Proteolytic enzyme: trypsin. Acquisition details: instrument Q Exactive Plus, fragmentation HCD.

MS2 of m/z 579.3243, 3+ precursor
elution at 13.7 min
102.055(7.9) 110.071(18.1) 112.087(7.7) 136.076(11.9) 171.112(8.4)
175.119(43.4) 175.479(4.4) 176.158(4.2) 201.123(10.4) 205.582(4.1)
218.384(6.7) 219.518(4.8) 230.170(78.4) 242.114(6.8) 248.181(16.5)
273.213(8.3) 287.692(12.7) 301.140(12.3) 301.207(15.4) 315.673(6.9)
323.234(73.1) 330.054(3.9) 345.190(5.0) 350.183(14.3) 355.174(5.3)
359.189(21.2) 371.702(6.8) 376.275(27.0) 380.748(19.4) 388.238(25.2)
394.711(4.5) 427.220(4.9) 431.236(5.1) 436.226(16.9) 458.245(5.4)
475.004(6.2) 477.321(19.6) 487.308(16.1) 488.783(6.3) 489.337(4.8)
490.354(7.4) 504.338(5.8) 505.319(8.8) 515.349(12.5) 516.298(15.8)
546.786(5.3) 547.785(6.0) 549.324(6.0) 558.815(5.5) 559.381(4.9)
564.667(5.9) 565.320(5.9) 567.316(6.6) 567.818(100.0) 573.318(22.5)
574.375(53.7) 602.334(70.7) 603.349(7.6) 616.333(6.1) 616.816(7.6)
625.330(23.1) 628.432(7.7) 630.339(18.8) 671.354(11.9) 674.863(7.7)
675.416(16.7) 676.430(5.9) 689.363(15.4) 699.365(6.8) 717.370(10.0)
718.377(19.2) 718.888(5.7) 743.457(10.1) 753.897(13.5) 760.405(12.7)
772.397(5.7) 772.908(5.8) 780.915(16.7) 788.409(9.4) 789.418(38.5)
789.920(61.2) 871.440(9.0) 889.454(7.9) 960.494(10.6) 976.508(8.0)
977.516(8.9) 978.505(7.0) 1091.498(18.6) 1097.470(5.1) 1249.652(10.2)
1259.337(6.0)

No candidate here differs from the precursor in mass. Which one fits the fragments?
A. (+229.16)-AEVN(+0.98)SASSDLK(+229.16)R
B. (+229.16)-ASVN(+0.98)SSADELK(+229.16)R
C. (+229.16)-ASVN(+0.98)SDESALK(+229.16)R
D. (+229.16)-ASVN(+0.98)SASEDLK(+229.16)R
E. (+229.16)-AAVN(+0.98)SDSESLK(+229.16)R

Candidate D. The b and y ion matches total 7 for A, 13 for B, 13 for C, 16 for D and 6 for E.

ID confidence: high
Peak assignments: imm E 102.06; imm R-NH3 112.09; y1 175.12; intact tag 230.17; a1 273.21; b1 301.21; y3++ 323.23; y4++ 380.75; b2 388.24; b3 487.31; y6++ 488.78; y2-NH3 515.35; y8-H2O++ 558.82; y8++ 567.82; precursor-H2O+++ 573.32; b4 602.33; y9-H2O++ 616.33; y9-NH3++ 616.82; y9++ 625.33; y3-NH3 628.43; b5-H2O 671.35; y10++ 674.86; b5 689.36; y11++ 718.38; y4-NH3 743.46; b6 760.41; b11-NH3++ 772.91; b9 1091.50; y9 1249.65